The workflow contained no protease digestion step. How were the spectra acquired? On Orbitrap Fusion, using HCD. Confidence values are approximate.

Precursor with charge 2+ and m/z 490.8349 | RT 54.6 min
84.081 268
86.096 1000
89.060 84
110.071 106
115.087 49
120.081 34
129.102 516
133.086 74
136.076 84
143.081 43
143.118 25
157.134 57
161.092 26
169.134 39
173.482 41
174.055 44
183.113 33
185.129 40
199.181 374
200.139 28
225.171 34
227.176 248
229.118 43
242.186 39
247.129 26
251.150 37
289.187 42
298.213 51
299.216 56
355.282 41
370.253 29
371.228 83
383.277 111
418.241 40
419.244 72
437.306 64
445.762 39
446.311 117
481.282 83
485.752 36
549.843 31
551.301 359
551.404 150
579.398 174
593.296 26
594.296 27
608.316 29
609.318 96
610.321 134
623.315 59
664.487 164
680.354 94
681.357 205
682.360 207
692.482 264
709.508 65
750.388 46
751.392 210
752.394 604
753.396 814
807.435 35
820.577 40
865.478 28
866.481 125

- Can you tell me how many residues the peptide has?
  Number of residues: 9.

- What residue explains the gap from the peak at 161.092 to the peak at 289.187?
  The gap amounts to 128.095; the matching residue is lysine (K) at residue mass 128.095.

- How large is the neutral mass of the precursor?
  Applying (m/z − 1.00728) × 2 yields 979.655 Da.

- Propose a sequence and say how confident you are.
  #1 RLIPVLKAA | 99%

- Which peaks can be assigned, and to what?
  immonium L/I (86.096), immonium K-NH3 (84.081), b6 (692.482), b5 (579.398), a6 (664.487), a5 (551.404), b8++ (446.311), b3 (383.277), b8-H2O++ (437.306), y2-H2O (143.081), y3 (289.187), a3 (355.282), b7 (820.577), y2 (161.092)

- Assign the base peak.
  The ion immonium L/I accounts for m/z 86.096: the immonium ion of leucine or isoleucine.